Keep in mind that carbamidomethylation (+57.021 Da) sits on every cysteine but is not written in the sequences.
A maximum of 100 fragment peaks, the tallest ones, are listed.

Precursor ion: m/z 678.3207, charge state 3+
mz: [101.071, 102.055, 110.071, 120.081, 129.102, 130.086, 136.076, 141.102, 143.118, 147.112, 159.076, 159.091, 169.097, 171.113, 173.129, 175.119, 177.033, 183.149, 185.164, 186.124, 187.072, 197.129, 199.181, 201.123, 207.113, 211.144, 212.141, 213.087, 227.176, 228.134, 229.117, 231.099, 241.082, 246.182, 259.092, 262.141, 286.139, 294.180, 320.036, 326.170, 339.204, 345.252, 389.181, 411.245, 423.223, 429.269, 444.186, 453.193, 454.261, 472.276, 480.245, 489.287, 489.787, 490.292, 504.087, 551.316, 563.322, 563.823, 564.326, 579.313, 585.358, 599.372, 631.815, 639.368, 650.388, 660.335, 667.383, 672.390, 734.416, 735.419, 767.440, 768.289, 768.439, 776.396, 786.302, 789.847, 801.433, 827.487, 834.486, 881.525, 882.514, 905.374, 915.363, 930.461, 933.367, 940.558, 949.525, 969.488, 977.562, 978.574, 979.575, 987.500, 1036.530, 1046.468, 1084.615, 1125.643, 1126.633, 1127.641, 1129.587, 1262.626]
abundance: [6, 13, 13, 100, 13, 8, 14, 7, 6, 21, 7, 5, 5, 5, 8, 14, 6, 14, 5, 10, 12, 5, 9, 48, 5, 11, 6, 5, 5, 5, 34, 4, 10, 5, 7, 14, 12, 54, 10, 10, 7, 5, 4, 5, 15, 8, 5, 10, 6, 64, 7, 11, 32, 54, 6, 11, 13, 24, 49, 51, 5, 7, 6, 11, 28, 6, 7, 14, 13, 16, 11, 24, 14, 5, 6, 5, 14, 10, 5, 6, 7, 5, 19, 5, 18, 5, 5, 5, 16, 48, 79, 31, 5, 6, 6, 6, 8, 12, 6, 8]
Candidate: EEFEHNFIGEESLPLDK 99%
Modified residues: none | Explained intensity: 30% | Backbone bonds with an ion: 10 of 16 | Neutral mass: 2031.940 Da | Residues the ladder does not order: F3-N6, G9-E10, P14-L15
Identified fragments: 102.055 = a1, 110.071 = immonium H, 120.081 = immonium F, 129.102 = y1-H2O, 130.086 = y1-NH3, 147.112 = y1, 231.099 = a2, 241.082 = b2-H2O, 259.092 = b2, 262.141 = y2, 326.170 = int. PLD, 454.261 = y4-H2O, 472.276 = y4, 585.358 = y5, 672.390 = y6, 768.289 = b6-H2O, 786.302 = b6, 801.433 = y7, 905.374 = a7, 915.363 = b7-H2O, 933.367 = b7, 969.488 = y9-H2O, 987.500 = y9, 1046.468 = b8

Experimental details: Protein digestion was performed with trypsin. Fragmented by HCD.